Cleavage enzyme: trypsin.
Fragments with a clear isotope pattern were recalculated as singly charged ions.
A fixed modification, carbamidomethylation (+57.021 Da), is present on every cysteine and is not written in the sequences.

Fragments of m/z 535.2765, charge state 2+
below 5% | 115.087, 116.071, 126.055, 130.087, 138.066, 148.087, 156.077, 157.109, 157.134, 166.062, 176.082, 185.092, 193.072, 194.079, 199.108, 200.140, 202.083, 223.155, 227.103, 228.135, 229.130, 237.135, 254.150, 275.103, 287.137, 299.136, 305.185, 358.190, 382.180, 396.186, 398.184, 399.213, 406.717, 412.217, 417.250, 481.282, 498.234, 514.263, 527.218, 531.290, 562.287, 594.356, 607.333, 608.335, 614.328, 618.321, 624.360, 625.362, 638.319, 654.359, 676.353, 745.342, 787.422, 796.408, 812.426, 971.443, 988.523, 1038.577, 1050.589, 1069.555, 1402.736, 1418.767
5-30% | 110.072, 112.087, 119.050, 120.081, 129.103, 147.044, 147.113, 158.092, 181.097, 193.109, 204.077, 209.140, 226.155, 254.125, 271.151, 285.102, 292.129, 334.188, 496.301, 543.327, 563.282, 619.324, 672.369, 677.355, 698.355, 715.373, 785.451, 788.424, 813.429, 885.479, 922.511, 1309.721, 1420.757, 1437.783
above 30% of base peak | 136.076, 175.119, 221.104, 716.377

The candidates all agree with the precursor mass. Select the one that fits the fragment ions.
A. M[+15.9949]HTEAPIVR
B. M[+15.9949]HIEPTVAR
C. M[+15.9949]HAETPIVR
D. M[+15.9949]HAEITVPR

B (M[+15.9949]HIEPTVAR).

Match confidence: 99%
Ions assigned: 175.119 [y1], 221.104 [b2-CH4SO], 110.072 [imm. H], 543.327 [y5], 785.451 [y7], 285.102 [b2], 672.369 [y6], 922.511 [y8], 158.092 [y1-NH3], 334.188 [b3-CH4SO], 112.087 [imm. R-NH3], 398.184 [b3], 229.130 [y2-NH3], 654.359 [y6-H2O], 157.109 [y1-H2O]